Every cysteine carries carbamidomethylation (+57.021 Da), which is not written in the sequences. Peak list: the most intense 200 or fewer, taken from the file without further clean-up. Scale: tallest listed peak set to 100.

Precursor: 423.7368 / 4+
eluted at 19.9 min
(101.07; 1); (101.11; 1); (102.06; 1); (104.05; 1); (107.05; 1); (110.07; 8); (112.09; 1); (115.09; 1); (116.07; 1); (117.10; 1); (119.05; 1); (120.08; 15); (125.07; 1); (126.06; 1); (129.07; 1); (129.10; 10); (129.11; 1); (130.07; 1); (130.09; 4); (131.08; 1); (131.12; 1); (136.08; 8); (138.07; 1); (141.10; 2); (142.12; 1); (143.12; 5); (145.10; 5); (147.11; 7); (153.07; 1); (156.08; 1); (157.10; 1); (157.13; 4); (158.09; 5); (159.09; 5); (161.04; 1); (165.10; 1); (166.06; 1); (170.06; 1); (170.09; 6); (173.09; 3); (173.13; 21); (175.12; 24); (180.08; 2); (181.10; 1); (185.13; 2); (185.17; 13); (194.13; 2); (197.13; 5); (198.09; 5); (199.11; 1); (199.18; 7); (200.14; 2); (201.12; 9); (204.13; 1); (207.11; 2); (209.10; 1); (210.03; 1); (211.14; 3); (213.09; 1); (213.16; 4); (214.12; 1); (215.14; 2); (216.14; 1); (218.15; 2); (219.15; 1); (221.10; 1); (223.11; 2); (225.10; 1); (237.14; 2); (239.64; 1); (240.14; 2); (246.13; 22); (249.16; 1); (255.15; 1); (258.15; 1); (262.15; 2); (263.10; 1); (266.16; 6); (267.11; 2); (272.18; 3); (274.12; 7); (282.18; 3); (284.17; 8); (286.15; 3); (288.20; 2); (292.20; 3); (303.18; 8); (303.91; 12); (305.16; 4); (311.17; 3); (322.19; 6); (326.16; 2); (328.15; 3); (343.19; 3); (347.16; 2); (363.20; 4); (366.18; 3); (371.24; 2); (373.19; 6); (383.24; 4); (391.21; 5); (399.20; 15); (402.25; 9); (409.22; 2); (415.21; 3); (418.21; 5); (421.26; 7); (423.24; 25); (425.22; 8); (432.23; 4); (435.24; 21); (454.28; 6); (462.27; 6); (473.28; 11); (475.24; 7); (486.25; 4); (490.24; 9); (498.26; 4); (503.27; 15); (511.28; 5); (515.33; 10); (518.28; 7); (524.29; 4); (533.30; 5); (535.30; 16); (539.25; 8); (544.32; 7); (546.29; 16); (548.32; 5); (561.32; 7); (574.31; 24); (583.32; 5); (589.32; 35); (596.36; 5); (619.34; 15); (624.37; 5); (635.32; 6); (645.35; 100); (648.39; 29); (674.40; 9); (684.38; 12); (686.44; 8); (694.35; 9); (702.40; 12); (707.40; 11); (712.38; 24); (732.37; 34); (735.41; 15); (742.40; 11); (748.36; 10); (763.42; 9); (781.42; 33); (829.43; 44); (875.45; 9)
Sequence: VITALVEHSGHIPYR
Conf.: 99%
Also possible: none close
Modified residues: none
Monoisotopic mass: 1690.9155 Da
Mass error: +1.5 ppm
Share of listed intensity explained: 24%
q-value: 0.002
Residues whose order the peaks leave open: V1-I2, T3-H8, P13-Y14
Peak labels: 102.06 -> imm E | 110.07 -> imm H | 112.09 -> imm R-NH3 | 129.11 -> imm R | 136.08 -> imm Y | 158.09 -> y(1)-NH3 | 175.12 -> y(1) | 185.17 -> a(2) | 213.16 -> b(2) | 343.19 -> y(5)²⁺ | 366.18 -> int VEH | 418.21 -> y(3)-NH3 | 435.24 -> y(3) | 548.32 -> y(4) | 645.35 -> y(11)-H2O²⁺ | 742.40 -> y(6) | 829.43 -> y(7)

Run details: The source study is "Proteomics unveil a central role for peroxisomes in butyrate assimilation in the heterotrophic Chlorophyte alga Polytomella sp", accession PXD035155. In terms of species, the sample is from Polytomella sp. SAG 198.80. The sample: strain: SAG 198.80; material: cells; medium: HBP medium with butyrate (1 gC/L); time: exponential growth phase. For digestion, trypsin was used. Instrument of acquisition: Q Exactive HF.